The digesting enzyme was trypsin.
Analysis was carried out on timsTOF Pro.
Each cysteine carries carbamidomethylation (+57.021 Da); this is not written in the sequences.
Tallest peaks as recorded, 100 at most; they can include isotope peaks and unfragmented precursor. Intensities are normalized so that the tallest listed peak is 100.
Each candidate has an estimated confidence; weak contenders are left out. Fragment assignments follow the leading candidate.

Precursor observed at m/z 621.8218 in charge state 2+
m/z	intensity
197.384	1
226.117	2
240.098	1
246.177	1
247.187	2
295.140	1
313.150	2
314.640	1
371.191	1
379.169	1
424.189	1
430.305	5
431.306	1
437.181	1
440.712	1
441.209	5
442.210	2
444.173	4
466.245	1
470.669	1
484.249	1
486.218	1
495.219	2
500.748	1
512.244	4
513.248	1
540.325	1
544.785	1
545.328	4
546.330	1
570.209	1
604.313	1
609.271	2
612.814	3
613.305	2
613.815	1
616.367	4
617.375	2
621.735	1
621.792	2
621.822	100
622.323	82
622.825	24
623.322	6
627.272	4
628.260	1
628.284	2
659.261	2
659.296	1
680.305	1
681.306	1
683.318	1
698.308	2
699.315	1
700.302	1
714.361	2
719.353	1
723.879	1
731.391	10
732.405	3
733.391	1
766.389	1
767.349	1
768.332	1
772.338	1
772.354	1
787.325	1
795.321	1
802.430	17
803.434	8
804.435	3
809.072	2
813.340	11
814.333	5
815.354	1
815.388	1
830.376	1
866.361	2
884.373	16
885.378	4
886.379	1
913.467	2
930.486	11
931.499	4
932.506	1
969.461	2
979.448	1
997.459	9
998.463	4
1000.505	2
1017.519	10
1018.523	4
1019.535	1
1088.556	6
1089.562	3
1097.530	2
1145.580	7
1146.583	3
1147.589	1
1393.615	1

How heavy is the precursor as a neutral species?
1241.629 Da, obtained as 2 × (m/z − 1.00728).

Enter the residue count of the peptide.
13 amino acid residues.

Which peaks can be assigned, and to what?
246.177 → y2 +VK
430.305 → y4 +AI
545.328 → y5 +D
616.367 → y6 +A
731.391 → y7 +D
802.430 → y8 +A
930.486 → y9 +Q
1017.519 → y10 +S
1088.556 → y11 +A
544.785 → y11²⁺
1145.580 → y12 +G
226.117 → b3 +PGA
313.150 → b4 +S
441.209 → b5 +Q
512.244 → b6 +A
627.272 → b7 +D
698.308 → b8 +A
813.340 → b9 +D
884.373 → b10 +A
997.459 → b11 +I
714.361 → y7-NH3
913.467 → y9-NH3
500.748 → y10-NH3²⁺
295.140 → b4-H2O
495.219 → b6-NH3
680.305 → b8-H2O
795.321 → b9-H2O
866.361 → b10-H2O
979.448 → b11-H2O
484.249 → a6
969.461 → a11
612.814 → precursor-H2O²⁺
613.305 → precursor-NH3²⁺
621.822 → precursor²⁺
371.191 → int. ADAI
431.306 → y4+i
442.210 → b5+i
513.248 → b6+i
546.330 → y5+i
617.375 → y6+i
622.323 → precursor²⁺+i
622.825 → precursor²⁺+2i
623.322 → precursor²⁺+3i
681.306 → b8-H2O+i
699.315 → b8+i
803.434 → y8+i
804.435 → y8+2i
885.378 → b10+i
886.379 → b10+2i
998.463 → b11+i
1018.523 → y10+i
1019.535 → y10+2i
1089.562 → y11+i
1146.583 → y12+i
1147.589 → y12+2i

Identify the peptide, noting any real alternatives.
PGASQADADAIVK
Conf.: very high, 99%

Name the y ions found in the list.
y2, y4, y5, y6, y7, y8, y9, y10, y11 and y12.

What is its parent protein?
Organic hydroperoxide resistance protein (EDS130_LOCUS22203, A0A814S4K8, Adineta ricciae), residues 130 to 142 (not unique: other genes encoding it, 1).

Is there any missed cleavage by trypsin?
Zero missed sites.